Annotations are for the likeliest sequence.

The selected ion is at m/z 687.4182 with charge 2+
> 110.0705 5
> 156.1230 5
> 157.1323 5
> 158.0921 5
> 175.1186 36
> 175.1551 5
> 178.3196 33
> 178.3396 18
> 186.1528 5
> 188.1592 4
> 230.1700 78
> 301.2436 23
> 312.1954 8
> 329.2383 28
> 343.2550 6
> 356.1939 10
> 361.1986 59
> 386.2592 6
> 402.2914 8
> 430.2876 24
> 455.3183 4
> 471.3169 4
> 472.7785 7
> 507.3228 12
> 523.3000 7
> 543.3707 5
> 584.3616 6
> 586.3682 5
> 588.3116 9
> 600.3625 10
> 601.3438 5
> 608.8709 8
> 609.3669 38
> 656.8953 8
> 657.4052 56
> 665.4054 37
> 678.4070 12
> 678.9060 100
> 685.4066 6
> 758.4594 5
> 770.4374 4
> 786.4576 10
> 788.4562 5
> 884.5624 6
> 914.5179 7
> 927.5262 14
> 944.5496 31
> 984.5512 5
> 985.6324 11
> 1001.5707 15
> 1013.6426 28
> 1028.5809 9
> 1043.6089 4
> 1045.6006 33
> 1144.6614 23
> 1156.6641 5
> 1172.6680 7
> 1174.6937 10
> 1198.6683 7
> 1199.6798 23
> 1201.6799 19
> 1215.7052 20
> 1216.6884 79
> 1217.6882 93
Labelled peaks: 175.1186 [y1 +R] | 361.1986 [y2 +W] | 944.5496 [y5 +PK[+229.1629]E] | 472.7785 [y5++] | 1045.6006 [y6 +T] | 523.3000 [y6++] | 329.2383 [b1 +[+229.1629]-V] | 430.2876 [b2 +T] | 1013.6426 [b5 +PK[+229.1629]E] | 507.3228 [b5++] | 600.3625 [b6++ +W] | 158.0921 [y1-NH3] | 927.5262 [y5-NH3] | 1028.5809 [y6-NH3] | 301.2436 [a1] | 402.2914 [a2] | 678.4070 [precursor-H2O++] | 678.9060 [precursor-NH3++] | 584.3616 [int(PK[+229.1629]E)] | 685.4066 [int(TPK[+229.1629]E)] | 770.4374 [int(PK[+229.1629]EW)] | 230.1700 [whole tag]
Rank 1: [+229.1629]-VTPK[+229.1629]EWR (tentative, 55%)
Measured neutral mass: 1372.822 Da

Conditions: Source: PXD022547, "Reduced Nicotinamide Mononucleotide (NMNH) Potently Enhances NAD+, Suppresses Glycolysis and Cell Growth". In terms of species, the sample is from Homo sapiens. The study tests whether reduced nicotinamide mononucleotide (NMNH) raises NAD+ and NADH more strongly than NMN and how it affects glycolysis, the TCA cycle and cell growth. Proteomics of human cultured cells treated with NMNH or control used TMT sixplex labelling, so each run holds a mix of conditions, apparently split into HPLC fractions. Peptides were produced with trypsin as the protease. Instrument: Orbitrap Fusion Lumos, HCD.